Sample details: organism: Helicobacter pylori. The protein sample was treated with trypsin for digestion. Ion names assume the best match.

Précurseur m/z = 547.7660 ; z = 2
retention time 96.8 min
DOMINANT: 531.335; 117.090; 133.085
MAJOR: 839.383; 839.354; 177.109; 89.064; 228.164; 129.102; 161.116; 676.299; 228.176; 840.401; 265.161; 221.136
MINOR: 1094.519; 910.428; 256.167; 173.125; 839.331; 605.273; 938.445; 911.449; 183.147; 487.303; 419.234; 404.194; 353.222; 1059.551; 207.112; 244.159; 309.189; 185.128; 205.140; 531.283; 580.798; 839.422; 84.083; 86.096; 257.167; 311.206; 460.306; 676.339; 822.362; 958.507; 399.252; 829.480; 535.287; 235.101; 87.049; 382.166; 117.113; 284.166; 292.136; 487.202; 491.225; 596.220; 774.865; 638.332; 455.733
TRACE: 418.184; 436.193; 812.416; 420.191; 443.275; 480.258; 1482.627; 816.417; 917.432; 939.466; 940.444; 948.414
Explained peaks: y7 (839.383), a1 (129.102), y6 (676.299), b2 (256.167), y5 (605.273), y8 (938.445), b3 (419.234), y3 (404.194), y7-NH3 (822.362), y4 (491.225), y7++ (420.191), b8 (948.414)
Possible peptides: {"(cam)-VVYANSC(cam)PK": "moderate, 80%"}
Precursor neutral mass: 1093.517 Da